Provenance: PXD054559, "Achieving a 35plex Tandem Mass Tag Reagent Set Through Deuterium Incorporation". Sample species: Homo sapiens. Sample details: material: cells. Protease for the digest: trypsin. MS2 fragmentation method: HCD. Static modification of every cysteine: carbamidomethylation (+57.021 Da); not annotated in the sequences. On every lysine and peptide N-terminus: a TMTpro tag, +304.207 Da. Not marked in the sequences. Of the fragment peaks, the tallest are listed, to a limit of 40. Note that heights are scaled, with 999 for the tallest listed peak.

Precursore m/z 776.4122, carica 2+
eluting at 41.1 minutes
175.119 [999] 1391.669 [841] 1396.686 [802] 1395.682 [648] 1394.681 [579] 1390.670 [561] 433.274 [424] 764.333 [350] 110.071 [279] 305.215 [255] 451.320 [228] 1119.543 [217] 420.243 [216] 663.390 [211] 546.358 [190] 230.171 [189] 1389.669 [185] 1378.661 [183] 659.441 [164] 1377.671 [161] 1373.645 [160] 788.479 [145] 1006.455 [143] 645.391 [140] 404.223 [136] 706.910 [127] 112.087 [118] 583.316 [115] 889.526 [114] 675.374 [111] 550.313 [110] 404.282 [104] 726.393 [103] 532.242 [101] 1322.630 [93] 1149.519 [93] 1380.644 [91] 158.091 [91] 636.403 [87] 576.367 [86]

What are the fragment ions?
112.087 [immonium R-NH3] | 158.091 [y1-NH3] | 175.119 [y1] | 305.215 [cleaved tag] | 433.274 [b1] | 532.242 [y4] | 546.358 [b2] | 659.441 [b3] | 764.333 [y6] | 788.479 [b4] | 889.526 [b5] | 1006.455 [y8] | 1119.543 [y9]

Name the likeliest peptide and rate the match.
QILETMQNDR
Confidence: 0.99